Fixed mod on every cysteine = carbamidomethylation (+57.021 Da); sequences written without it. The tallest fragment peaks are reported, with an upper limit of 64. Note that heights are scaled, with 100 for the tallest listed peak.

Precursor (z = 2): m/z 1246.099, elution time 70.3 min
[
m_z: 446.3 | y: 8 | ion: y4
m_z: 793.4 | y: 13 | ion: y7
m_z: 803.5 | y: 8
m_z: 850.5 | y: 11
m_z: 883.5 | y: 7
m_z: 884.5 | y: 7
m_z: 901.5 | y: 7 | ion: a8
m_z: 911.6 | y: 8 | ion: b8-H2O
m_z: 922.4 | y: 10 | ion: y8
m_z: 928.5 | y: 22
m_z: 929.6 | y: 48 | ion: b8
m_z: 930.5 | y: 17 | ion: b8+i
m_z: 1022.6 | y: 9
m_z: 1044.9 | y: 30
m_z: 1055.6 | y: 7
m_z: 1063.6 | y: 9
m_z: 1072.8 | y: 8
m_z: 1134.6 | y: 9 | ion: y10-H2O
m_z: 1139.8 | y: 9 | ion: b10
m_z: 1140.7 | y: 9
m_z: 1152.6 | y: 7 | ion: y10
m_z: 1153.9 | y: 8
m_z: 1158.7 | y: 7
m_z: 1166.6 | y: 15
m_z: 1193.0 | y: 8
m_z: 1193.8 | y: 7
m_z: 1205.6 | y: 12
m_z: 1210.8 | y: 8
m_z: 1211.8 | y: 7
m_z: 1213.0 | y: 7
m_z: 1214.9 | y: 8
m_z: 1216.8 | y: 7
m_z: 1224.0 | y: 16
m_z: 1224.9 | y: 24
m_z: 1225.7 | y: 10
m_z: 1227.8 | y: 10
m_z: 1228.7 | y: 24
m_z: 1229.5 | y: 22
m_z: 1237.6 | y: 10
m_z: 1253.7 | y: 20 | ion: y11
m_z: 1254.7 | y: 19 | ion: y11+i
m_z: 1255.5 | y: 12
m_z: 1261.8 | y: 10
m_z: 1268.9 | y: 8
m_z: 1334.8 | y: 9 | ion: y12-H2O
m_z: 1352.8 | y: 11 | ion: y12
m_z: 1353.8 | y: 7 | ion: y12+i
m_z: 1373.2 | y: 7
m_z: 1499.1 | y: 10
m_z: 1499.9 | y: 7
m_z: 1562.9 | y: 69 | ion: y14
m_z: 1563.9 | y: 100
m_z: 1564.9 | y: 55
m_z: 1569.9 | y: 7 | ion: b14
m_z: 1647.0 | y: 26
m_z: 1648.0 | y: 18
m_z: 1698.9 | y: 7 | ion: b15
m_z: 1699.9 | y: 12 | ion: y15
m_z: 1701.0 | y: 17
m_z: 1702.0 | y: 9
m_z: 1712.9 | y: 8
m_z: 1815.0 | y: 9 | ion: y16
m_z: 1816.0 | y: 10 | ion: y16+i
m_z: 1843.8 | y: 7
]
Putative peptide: AILSEYN(deam)HPLVTMVETMDEAAR
Confidence: probable
Share of listed intensity explained: 33%
Backbone bonds with an ion: 9 of 21
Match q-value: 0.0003
Protein: Succinate--CoA ligase [ADP-forming] subunit beta (sucC, U1FB21)
Protein positions: 360-381
Protein's organism: Cutibacterium granulosum
Measured neutral mass: 2490.183 Da
Order not shown by the fragments: A1-Y6, P9-L10, M13-V14, T16-D18, E19-R22

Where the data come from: Sample origin: Cutibacterium granulosum DSM 20700. Proteolysis: trypsin. Instrument: Orbitrap Fusion Lumos (fragmentation by CID). Expect fragment mass errors of up to 0.5 m/z.